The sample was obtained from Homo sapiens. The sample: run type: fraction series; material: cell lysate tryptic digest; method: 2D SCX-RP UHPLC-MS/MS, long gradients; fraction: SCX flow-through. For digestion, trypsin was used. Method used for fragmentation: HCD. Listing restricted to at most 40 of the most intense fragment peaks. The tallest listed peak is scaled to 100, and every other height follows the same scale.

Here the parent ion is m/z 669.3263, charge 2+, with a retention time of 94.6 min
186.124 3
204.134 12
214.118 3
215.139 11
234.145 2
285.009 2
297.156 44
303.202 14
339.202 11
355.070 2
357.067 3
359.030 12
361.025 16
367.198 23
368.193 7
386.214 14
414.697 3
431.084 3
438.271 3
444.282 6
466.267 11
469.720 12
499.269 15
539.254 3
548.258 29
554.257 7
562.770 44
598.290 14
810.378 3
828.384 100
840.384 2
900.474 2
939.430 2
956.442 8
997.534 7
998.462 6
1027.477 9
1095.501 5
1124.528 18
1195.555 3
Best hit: [Carbamyl]-VAPAQPSEEGPGR
Assignment confidence: 99%
Elemental formula: C55H88N18O21 | Monoisotopic mass: 1336.6371 Da | Cleavages seen: 6 of 12 | Source protein: Eukaryotic translation initiation factor 4B (EIF4B, P23588) | Residues: 512-524 | Neutral mass: 1336.638 Da
Interpreted peaks: y4 386.21, y8 828.38, y8^2 414.70, y9 956.44, y10 1027.48, y11 1124.53, y11^2 562.77, y12^2 598.29, b2 214.12, y8-H2O 810.38, y9-H2O^2 469.72, y11-NH3^2 554.26, a2 186.12, internal PAQ 297.16, internal APAQ 368.19